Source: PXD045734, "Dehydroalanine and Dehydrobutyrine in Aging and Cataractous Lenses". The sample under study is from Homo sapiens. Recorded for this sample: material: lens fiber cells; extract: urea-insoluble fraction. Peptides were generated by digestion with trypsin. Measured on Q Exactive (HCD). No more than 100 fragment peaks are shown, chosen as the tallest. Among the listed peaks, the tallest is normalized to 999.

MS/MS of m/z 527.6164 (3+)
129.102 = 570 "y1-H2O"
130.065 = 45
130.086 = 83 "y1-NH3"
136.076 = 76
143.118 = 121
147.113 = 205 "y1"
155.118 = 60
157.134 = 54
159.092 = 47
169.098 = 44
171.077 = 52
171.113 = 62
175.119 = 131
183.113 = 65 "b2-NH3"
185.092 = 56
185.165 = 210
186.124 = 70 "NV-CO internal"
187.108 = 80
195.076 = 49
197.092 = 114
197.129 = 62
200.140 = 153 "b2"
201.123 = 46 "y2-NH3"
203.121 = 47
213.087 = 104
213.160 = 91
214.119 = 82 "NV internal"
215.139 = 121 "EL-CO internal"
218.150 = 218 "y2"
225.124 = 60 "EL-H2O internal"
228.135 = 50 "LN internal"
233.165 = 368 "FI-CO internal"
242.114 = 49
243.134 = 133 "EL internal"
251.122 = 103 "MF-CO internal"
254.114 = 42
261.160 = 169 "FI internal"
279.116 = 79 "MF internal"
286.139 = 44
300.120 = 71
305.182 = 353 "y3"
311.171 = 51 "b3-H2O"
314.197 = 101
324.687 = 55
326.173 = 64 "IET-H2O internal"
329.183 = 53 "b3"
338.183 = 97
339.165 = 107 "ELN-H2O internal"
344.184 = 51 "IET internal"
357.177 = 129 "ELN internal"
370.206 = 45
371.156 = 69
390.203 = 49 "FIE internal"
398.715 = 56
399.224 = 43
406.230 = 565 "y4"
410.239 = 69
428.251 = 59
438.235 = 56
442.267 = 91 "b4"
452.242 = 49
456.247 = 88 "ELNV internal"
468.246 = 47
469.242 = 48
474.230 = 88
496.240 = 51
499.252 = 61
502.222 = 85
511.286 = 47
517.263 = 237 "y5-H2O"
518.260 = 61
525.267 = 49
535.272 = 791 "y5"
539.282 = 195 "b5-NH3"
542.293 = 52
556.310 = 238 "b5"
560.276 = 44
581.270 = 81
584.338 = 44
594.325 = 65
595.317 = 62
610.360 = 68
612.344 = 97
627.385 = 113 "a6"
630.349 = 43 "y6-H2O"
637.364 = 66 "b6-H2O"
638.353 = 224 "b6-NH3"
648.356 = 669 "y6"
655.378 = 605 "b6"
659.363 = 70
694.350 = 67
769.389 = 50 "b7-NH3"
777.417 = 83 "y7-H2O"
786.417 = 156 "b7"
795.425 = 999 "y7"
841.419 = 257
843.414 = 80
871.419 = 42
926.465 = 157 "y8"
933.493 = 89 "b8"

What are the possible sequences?
AKELNVMFIETSAK
Certainty: 99%